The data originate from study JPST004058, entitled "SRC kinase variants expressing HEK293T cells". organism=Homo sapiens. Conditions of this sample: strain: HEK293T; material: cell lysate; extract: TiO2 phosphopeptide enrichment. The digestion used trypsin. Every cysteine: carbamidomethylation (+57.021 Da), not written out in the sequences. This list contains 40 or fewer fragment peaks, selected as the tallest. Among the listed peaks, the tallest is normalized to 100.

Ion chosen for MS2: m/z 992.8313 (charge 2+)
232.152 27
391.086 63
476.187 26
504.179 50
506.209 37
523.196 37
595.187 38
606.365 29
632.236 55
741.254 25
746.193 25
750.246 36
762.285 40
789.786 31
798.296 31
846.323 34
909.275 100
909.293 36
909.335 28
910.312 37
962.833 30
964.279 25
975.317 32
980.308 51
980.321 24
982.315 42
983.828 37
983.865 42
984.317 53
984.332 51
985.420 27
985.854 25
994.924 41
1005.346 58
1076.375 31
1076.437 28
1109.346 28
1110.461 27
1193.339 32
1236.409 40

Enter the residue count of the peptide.
Its length is 15 residues.

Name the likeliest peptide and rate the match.
DCDLQEDEACY[Phospho]NCGR (prob. 0.99)

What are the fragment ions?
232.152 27 none
391.086 63 b3
476.187 26 none
504.179 50 b4
506.209 37 y4
523.196 37 none
595.187 38 none
606.365 29 none
632.236 55 b5
741.254 25 y11(2+)
746.193 25 none
750.246 36 none
762.285 40 none
789.786 31 none
798.296 31 none
846.323 34 none
909.275 100 y6
909.293 36 none
909.335 28 none
910.312 37 none
962.833 30 none
964.279 25 none
975.317 32 none
980.308 51 y7
980.321 24 none
982.315 42 none
983.828 37 parent-H2O(2+)
983.865 42 none
984.317 53 parent-NH3(2+)
984.332 51 parent-H2O(2+) 13C
985.420 27 none
985.854 25 none
994.924 41 none
1005.346 58 b8
1076.375 31 b9
1076.437 28 none
1109.346 28 y8
1110.461 27 none
1193.339 32 none
1236.409 40 b10

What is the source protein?
Isoform 4 of CCHC-type zinc finger nucleic acid binding protein (CNBP, P62633-4), residues 66 to 80.

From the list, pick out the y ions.
y4, y6, y7, y8 and y11.